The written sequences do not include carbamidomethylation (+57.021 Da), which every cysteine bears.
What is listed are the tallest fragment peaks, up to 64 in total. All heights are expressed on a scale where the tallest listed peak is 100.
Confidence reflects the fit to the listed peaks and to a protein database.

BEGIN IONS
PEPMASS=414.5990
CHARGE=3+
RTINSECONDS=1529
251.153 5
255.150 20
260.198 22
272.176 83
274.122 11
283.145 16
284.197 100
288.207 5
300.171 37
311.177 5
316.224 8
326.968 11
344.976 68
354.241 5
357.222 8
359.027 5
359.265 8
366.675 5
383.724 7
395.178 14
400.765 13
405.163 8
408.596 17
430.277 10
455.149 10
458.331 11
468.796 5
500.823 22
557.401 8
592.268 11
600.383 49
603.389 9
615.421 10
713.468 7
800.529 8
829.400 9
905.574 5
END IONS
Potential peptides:
1) QLSLDKVVVLK, confident
Modified residues: none; Elemental formula: C57H104N14O16; Theoretical neutral mass: 1240.7755 Da; Intensity explained: 18%; Bonds covered: 6 of 10; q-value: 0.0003; Measured neutral mass: 1240.775 Da; Order taken from the database: Q1-L2, S3-L4, D5-K6, L10-K11
Labelled peaks: 500.823 = y9++, 260.198 = y2, 408.596 = precursor-H2O+++, 400.765 = y7++, 458.331 = y4, 359.265 = y3, 800.529 = y7, 557.401 = y5, 383.724 = b7-H2O++

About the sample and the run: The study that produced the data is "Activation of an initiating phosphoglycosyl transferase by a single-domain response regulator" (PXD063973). In terms of species, the sample is from Myxococcus xanthus DK 1622. Sample details: strain: DK1622 background; material: cells. Protease used: trypsin. Acquisition: HCD on Orbitrap Exploris 480.